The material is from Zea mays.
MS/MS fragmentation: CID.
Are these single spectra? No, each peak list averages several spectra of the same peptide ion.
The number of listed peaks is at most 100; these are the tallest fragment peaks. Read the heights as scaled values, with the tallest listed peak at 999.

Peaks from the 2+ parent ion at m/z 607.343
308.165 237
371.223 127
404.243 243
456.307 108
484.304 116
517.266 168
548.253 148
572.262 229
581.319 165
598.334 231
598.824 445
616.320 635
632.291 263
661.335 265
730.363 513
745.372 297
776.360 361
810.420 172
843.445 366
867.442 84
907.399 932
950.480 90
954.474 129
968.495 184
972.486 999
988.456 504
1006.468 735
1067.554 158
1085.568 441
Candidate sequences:
* KIELNPDGTVK | 99%
Monoisotopic mass: 1212.6714 Da | Matched intensity: 53% | Source protein: 15-cis-phytoene desaturase, chloroplastic/chromoplastic (PDS1, P49086) | Order taken from the database: P6-D7
Explained peaks: {"972.49": "y9", "616.32": "y6", "730.36": "y7", "598.82": "parent-17^2", "1085.57": "y10", "843.45": "y8", "404.24": "y4", "968.50": "b9", "810.42": "b7", "581.32": "b5-17", "1067.55": "b10", "954.47": "y9-18", "371.22": "b3", "484.30": "b4", "456.31": "a4", "950.48": "b9-18", "867.44": "b8"}